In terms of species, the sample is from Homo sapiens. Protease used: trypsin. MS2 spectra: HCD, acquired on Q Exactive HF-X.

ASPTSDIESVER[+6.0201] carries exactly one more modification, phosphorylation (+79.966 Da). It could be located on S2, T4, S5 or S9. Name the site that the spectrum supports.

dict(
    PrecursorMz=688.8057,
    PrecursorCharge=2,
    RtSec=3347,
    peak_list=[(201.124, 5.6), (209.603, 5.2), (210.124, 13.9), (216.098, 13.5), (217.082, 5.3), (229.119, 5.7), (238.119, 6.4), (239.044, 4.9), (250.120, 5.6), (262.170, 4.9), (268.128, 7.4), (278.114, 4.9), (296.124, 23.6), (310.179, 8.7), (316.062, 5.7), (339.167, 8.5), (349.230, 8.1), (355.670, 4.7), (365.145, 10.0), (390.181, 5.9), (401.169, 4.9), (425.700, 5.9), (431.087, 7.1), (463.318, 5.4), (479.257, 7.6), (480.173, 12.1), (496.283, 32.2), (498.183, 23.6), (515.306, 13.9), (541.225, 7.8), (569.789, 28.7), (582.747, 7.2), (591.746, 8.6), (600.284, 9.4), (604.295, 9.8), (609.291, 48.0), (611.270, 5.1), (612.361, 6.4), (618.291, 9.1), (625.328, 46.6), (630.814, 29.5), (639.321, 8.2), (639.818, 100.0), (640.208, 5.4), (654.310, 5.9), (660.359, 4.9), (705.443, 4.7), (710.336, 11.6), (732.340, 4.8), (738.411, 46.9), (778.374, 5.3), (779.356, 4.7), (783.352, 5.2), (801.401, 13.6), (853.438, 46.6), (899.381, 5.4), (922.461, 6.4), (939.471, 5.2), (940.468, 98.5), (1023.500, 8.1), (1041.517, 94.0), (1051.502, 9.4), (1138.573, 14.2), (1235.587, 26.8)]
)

The site is S2, and the peptide is written AS[+79.9663]PTSDIESVER[+6.0201]. The ion evidence from y10++ at 569.789, y9 at 1041.517 and y10 at 1138.573 matches a modified S2 and not a modification on T4. The ions y10++ at 569.789, y8 at 940.468 and y9 at 1041.517 fit S2 and not S5. y6 at 738.411, y8 at 940.468 and y9 at 1041.517 can be explained by S2 but not by S9.

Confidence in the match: near certain
Labelled peaks: 310.179 = y2; 496.283 = y4; 625.328 = y5; 738.411 = y6; 853.438 = y7; 940.468 = y8; 1041.517 = y9; 1138.573 = y10; 569.789 = y10++; 239.044 = b2; 479.257 = y4-NH3; 922.461 = y8-H2O; 1023.500 = y9-H2O; 604.295 = y11-H3PO4++; 238.119 = b3-H3PO4; 339.167 = b4-H3PO4; 541.225 = b6-H3PO4; 654.310 = b7-H3PO4; 783.352 = b8-H3PO4; 639.818 = p-H3PO4++; 201.124 = int. DI-CO; 217.082 = int. ES; 229.119 = int. DI; 401.169 = int. PTSD